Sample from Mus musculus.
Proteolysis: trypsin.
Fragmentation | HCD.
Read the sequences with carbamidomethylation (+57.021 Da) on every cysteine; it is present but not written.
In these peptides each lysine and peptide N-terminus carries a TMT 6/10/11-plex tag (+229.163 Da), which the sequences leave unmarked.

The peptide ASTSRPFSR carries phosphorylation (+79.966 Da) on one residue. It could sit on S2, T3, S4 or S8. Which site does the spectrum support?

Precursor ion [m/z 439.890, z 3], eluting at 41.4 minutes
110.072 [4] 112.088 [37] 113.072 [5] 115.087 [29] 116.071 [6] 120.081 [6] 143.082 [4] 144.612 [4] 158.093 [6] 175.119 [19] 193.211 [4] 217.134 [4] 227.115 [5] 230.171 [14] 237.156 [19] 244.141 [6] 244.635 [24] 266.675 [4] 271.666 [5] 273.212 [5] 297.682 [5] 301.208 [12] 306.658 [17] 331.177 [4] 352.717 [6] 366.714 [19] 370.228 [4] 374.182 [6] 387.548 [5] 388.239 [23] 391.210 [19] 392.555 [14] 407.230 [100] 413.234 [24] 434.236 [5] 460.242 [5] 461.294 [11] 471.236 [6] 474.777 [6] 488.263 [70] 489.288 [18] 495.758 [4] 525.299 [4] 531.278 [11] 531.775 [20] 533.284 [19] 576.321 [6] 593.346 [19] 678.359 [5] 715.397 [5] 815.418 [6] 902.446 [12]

S8 accounts for b5++ at 366.714 and b4+ at 576.321, which S4 cannot do. Judged by b5++ at 366.714, b3+ at 489.288 and b4+ at 576.321, the fit is to S8 and not to T3. Ion evidence (b5++ at 366.714, b2+ at 388.239 and b3+ at 489.288) fits S8, not S2. The modification is located at S8, i.e. ASTSRPFS[Phospho]R.

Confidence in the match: very strong
Fragment ions: 112.088 [R-NH3 immonium]; 120.081 [F immonium]; 158.093 [y1-NH3+]; 175.119 [y1+]; 230.171 [whole tag]; 244.141 [y2-H3PO4+]; 244.635 [y4-H3PO4++]; 273.212 [a1+]; 301.208 [b1+]; 366.714 [b5++]; 370.228 [b2-H2O+]; 388.239 [b2+]; 391.210 [y3-H3PO4+]; 407.230 [precursor-H3PO4+++]; 460.242 [y8-H3PO4++]; 461.294 [a3+]; 488.263 [y4-H3PO4+]; 489.288 [b3+]; 576.321 [b4+]; 715.397 [b5-NH3+]